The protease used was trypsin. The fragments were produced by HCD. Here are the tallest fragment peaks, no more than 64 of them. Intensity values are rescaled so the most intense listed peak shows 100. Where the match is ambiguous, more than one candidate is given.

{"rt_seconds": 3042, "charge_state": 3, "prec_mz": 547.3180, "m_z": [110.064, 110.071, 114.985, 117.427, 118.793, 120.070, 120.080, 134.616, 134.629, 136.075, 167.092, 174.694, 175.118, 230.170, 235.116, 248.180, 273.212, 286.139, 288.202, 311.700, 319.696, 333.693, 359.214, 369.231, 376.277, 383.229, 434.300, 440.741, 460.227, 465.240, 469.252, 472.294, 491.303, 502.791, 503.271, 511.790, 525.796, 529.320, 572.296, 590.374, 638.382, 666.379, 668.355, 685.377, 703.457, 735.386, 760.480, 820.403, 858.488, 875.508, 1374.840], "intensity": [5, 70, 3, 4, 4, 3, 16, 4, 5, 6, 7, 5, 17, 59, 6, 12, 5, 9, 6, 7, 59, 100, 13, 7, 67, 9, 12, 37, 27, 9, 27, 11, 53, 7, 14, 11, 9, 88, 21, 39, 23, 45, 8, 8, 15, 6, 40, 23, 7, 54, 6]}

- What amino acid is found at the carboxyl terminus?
  Lysine, K.

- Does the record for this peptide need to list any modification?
  Yes, it is modified: a TMT 6/10/11-plex tag on the N-terminus, deamidation on N6 and a TMT 6/10/11-plex tag on K11.

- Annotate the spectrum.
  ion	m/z
imm. H	110.071
intact tag	230.170
int(N(deam)GL)	286.139
b4 2+	333.693
b1	359.214
y1	376.277
b5 2+	383.229
b6 2+	440.741
b7 2+	469.252
b2	472.294
y2	491.303
b8 2+	525.796
b3	529.320
y3	590.374
a4	638.382
b4	666.379
y4	703.457
y5	760.480
y6	875.508

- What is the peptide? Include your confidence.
  #1 (tmt)-ELGHVN(deam)GLVDK(tmt) (confident, 99%)

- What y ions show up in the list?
  y1, y2, y3, y4, y5 and y6.

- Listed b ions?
  b1, b2, b3, b4, b5, b6, b7 and b8.